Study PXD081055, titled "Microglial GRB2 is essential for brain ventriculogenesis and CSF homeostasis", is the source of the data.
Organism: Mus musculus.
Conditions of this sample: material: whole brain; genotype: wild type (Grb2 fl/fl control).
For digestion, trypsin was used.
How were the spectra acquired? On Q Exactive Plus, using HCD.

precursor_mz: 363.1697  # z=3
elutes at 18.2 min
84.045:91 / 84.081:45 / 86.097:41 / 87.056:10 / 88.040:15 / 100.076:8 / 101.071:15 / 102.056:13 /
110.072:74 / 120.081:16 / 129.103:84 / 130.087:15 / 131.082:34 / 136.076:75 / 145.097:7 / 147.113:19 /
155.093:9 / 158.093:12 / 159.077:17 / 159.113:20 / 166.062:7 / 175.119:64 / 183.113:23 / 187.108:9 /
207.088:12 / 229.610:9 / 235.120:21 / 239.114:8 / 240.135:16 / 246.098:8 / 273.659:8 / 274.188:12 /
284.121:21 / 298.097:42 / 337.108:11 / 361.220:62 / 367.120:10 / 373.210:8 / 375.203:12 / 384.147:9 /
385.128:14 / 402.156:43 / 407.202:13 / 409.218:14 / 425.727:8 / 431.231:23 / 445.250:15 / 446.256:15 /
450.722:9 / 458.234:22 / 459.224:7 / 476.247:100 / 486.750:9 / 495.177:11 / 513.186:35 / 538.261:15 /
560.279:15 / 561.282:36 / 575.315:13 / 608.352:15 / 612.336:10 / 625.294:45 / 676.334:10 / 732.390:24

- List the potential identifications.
  HC[+57.0215]SQVDSVR (prob. 0.99)

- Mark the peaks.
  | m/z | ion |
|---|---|
| 476.247 | y4 |
| 84.045 | immonium Q-NH3 |
| 110.072 | immonium H |
| 175.119 | y1 |
| 361.220 | y3 |
| 298.097 | b2 |
| 513.186 | b4 |
| 458.234 | y4-H2O |
| 101.071 | immonium Q |
| 88.040 | immonium D |
| 385.128 | b3 |
| 575.315 | y5 |
| 158.093 | y1-NH3 |
| 274.188 | y2 |
| 495.177 | b4-H2O |
| 367.120 | b3-H2O |
| 459.224 | y4-NH3 |

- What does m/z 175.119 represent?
  m/z 175.119 is identified as y1, representing the last residue (R), charge 1+.

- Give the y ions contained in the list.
  y1, y2, y3, y4 and y5.

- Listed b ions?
  b2, b3 and b4.

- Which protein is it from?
  Src substrate cortactin (Cttn, Q60598), residues 111 to 119.